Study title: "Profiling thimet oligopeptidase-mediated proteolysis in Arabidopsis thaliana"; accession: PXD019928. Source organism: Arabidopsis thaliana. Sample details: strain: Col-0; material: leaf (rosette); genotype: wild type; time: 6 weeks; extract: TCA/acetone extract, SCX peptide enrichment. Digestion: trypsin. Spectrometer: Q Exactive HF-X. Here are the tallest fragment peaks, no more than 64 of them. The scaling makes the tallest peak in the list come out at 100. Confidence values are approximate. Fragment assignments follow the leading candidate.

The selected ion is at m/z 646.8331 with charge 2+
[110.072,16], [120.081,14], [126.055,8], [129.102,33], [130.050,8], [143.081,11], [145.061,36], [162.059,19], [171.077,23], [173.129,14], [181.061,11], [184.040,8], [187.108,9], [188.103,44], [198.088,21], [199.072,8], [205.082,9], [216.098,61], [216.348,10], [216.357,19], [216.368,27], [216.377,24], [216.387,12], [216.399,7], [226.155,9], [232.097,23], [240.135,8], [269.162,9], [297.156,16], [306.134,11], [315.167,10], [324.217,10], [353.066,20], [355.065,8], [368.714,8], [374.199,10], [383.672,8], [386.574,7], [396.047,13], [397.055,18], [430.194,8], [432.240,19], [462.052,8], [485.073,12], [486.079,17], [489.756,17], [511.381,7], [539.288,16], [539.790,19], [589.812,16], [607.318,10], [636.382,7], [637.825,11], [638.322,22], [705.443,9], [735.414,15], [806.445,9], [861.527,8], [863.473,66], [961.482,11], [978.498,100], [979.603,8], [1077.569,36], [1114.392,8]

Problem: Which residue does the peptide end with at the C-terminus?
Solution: The residue is glutamate (E).

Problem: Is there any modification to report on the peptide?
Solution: No.

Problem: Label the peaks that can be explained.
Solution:
- y2 +GE, 205.08
- y5 +RVF, 607.32
- y6 +K, 735.41
- y7 +A, 806.45
- y8 +G, 863.47
- y8(2+), 432.24
- y9 +D, 978.50
- y9(2+), 489.76
- y10 +V, 1077.57
- y10(2+), 539.29
- y11(2+) +T, 589.81
- b2 +NT, 216.10
- b3 +V, 315.17
- b4 +D, 430.19
- y1-18, 130.05
- y9-17, 961.48
- b2-18, 198.09
- b2-17, 199.07
- b3-18, 297.16
- a2, 188.10
- p-18(2+), 637.83
- p-17(2+), 638.32
- immonium F, 120.08
- y10(2+)+i, 539.79

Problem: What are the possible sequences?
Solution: NTVDGAKRVFGE (prob. 99%)

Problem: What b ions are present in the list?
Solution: b2, b3 and b4.

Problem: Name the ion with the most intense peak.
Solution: You are looking at y9 at m/z 978.498, which corresponds to the last 9 residues (DGAKRVFGE), charge 1+.

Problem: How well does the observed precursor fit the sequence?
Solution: The computed m/z is 646.8333; the error is therefore -0.3 ppm.

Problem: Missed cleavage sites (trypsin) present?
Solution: The count is 2, after K7 and R8.